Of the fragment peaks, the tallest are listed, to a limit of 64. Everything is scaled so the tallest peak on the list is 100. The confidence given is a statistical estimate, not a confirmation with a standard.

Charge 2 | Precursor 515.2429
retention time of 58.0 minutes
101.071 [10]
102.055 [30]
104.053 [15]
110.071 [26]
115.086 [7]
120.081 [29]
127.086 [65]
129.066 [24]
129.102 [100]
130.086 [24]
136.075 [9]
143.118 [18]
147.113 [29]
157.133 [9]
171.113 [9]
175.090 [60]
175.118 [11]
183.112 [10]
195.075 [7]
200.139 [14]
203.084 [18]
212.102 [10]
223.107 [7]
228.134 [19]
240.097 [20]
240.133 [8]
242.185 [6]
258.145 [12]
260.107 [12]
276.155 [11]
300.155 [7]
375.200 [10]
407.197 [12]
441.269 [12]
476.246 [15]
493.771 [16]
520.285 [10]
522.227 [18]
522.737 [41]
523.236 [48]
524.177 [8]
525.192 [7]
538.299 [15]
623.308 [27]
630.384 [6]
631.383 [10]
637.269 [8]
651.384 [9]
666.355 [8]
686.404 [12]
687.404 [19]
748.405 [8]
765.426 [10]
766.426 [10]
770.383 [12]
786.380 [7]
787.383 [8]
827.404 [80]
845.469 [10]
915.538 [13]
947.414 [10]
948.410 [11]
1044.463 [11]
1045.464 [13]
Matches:
- AMGFFTGGNK [very strong, 99%]
PTMs: none | Calculated monoisotopic mass: 1028.4750 Da | Precursor mass error: -3.6 ppm | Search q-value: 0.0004 | Observed mass: 1028.471 Da | Order not shown by the fragments: A1-M2, G7-N9
Fragment assignments:
101.071 [10] (?)
102.055 [30] (?)
104.053 [15] (Imm-M)
110.071 [26] (?)
115.086 [7] (?)
120.081 [29] (Imm-F)
127.086 [65] (?)
129.066 [24] (?)
129.102 [100] (y1-H2O)
130.086 [24] (y1-NH3)
136.075 [9] (?)
143.118 [18] (?)
147.113 [29] (y1)
157.133 [9] (?)
171.113 [9] (?)
175.090 [60] (a2)
175.118 [11] (?)
183.112 [10] (?)
195.075 [7] (?)
200.139 [14] (?)
203.084 [18] (b2)
212.102 [10] (?)
223.107 [7] (?)
228.134 [19] (?)
240.097 [20] (?)
240.133 [8] (?)
242.185 [6] (?)
258.145 [12] (?)
260.107 [12] (b3)
276.155 [11] (?)
300.155 [7] (?)
375.200 [10] (y4)
407.197 [12] (?)
441.269 [12] (?)
476.246 [15] (y5)
493.771 [16] (?)
520.285 [10] (?)
522.227 [18] (?)
522.737 [41] (?)
523.236 [48] (?)
524.177 [8] (?)
525.192 [7] (?)
538.299 [15] (?)
623.308 [27] (y6)
630.384 [6] (?)
631.383 [10] (?)
637.269 [8] (?)
651.384 [9] (?)
666.355 [8] (?)
686.404 [12] (?)
687.404 [19] (?)
748.405 [8] (?)
765.426 [10] (?)
766.426 [10] (?)
770.383 [12] (y7)
786.380 [7] (?)
787.383 [8] (?)
827.404 [80] (y8)
845.469 [10] (?)
915.538 [13] (?)
947.414 [10] (?)
948.410 [11] (?)
1044.463 [11] (?)
1045.464 [13] (?)

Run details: The sample: material: tempeh; extract: SDS lysate, S-Trap tryptic peptides. Digestion of the proteins employed trypsin. Spectra from Orbitrap Exploris 480, fragmentation method HCD.